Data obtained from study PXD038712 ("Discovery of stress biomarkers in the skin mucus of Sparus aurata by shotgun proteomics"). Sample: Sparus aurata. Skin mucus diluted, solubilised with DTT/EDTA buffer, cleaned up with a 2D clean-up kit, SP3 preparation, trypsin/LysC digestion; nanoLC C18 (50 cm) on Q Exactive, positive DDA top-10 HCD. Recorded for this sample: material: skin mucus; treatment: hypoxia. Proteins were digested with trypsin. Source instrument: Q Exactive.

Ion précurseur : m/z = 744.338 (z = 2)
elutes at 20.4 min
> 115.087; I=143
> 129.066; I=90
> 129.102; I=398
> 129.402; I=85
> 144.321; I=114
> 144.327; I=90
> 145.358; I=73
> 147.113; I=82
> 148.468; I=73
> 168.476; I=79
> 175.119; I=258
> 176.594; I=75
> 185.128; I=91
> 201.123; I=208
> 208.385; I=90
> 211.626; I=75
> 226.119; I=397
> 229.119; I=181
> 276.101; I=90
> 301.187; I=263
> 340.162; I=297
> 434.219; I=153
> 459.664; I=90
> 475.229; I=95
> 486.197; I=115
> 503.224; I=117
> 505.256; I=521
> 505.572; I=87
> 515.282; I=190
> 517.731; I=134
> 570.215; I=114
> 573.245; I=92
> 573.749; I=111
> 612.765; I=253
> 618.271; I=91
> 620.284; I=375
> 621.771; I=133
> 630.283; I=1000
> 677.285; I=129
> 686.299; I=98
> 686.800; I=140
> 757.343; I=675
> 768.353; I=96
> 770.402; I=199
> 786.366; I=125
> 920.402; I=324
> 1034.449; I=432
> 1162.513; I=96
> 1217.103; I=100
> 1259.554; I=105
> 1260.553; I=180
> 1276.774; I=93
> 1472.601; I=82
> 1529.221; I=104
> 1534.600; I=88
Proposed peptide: VEPQNYHDAC[Carbamidomethyl]VR 99%
Formula: C62H94N20O21S
Bond coverage: 9 of 11
Protein's organism: Sparus aurata
Measured neutral mass: 1486.661 Da
Marked peaks:
y1: 175.119
y3: 434.219
y4: 505.256
y5: 620.284
y6: 757.343
y7: 920.402
y8: 1034.449
y8²⁺: 517.731
y9: 1162.513
y10: 1259.554
y10²⁺: 630.283
b2: 229.119
y9-NH3²⁺: 573.245
y10-NH3²⁺: 621.771
y11-NH3²⁺: 686.299
a2: 201.123
PQ internal: 226.119
PQN internal: 340.162
PQNY internal: 503.224
y9-NH3²⁺ iso1: 573.749
y11-NH3²⁺ iso1: 686.800